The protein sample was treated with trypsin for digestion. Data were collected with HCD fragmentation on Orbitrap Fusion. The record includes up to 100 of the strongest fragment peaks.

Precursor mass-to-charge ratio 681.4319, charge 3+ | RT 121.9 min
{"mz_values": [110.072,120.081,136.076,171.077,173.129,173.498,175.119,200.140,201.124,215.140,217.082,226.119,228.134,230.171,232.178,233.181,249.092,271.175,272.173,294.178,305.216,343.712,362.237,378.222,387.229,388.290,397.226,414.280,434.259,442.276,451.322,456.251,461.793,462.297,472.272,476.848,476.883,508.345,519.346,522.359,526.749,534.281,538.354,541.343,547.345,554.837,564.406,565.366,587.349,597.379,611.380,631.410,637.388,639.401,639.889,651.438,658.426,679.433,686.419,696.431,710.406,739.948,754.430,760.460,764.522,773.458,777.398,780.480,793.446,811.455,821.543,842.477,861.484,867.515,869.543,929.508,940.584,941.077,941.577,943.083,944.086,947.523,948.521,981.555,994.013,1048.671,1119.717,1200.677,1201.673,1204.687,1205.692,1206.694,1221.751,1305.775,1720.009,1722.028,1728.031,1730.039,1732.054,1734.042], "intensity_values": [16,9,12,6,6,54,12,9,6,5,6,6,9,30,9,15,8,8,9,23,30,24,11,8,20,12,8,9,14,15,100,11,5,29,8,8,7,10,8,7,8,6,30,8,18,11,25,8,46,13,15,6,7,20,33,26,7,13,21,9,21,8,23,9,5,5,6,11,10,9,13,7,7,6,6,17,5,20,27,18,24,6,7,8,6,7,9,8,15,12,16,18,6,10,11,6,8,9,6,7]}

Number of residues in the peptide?
Number of residues: 12.

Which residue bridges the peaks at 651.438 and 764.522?
Delta = 113.084; match: leucine or isoleucine (L/I) (residue mass 113.084).

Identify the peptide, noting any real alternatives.
[+304.2071]-K[+304.2071]ADAGGLGISIK[+304.2071], probability 99%

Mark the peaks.
451.322: y1 | 639.889: b8++ | 305.216: tag ion | 462.297: b3++ | 651.438: y3 | 564.406: y2 | 611.380: b7++ | 821.543: y5 | 554.837: b6++ | 1305.775: y11 | 1119.717: y9 | 228.134: internal-GGL | 696.431: b9++ | 739.948: b10++ | 1048.671: y8 | 1221.751: b7 | 764.522: y4

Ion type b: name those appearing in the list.
b3, b6, b7, b8, b9 and b10.

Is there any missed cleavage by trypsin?
Uncut after K1; total 1.

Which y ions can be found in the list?
y1, y2, y3, y4, y5, y8, y9 and y11.